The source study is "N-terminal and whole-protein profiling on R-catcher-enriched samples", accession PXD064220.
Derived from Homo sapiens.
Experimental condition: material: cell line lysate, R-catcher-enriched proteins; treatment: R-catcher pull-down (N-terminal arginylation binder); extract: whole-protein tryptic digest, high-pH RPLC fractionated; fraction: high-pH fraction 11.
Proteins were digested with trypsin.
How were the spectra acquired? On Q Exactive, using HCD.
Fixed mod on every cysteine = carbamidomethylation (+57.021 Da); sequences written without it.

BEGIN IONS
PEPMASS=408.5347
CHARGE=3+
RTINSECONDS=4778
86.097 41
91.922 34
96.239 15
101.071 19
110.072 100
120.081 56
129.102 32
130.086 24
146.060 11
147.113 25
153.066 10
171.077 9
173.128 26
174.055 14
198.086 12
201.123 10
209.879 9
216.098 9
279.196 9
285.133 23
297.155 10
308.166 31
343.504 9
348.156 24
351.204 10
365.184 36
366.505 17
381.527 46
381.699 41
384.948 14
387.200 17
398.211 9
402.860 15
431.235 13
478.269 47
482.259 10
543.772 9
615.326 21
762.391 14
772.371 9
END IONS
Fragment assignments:
y1: 147.113
y2: 365.184
y3: 478.269
y4: 615.326
y4++: 308.166
y5: 762.391
y5++: 381.699
y6++: 431.235
y1-H2O: 129.102
y1-NH3: 130.086
y2-NH3: 348.156
b2-CH4SO: 198.086
p-CH4SO+++: 387.200
p-NH3+++: 402.860
int(TV-CO): 173.128
int(TV): 201.123
int(NT): 216.098
int(FH): 285.133
imm(L/I): 86.097
imm(H): 110.072
imm(F): 120.081
Likeliest peptide: M[+15.9949]NTVFHIW[+31.9898]K
Reliability: probable, 90%
Modifications: oxidation on M1 and dioxidation on W8 | Chemical formula: C56H82N14O15S | Theoretical neutral mass: 1222.5805 Da | Share of listed intensity explained: 70% | Cleavages seen: 6 of 8 | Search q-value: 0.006 | Taxon: Homo sapiens | Neutral mass: 1222.582 Da | Stretches of unproven order: M1-T3